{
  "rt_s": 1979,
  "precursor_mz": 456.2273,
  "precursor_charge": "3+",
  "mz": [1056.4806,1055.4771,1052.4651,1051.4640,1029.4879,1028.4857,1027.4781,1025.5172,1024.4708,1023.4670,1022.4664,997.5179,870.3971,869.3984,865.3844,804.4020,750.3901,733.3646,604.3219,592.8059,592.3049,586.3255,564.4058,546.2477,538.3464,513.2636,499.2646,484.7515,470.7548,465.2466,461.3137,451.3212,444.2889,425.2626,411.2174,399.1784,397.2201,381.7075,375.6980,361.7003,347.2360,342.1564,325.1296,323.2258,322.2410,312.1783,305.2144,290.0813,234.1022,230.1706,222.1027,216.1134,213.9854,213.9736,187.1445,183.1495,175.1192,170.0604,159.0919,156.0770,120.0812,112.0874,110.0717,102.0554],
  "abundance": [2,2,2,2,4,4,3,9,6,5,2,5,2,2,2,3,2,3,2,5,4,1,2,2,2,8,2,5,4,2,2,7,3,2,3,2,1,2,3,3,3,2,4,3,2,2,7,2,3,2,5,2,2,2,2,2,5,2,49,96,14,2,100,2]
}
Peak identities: 156.0770 y1; 342.1564 y2; 399.1784 y3; 546.2477 y4; 461.3137 b1; 750.3901 b3; 375.6980 b3^2; 411.2174 b4^2; 484.7515 b5^2; 1025.5172 b6; 513.2636 b6^2; 604.3219 b2-NH3; 733.3646 b3-NH3; 804.4020 b4-NH3; 997.5179 a6; 290.0813 int(C(cam)E); 102.0554 immonium E; 110.0717 immonium H; 112.0874 immonium R-NH3; 120.0812 immonium F; 159.0919 immonium W; 305.2144 whole tag
Leading candidate: (tmtpro)-RC(cam)EAFGWH, 0.99
Calculated mass: 1365.6573 Da
Precursor mass error: +2.0 ppm
Share of listed intensity explained: 73%
Backbone bonds with an ion: 6 of 7
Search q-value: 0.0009
Protein match: Transketolase (TKT, P29401)
Species: Homo sapiens
Residues whose order the peaks leave open: C2-E3

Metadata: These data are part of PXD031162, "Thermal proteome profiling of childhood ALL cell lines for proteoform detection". Taxon: Homo sapiens. Sample conditions: material: cells; health: childhood B cell precursor acute lymphoblastic leukemia; extract: soluble protein after heat treatment; fraction: 55. The peptides result from digestion with trypsin. Note that the data were acquired on Q Exactive HF with HCD fragmentation.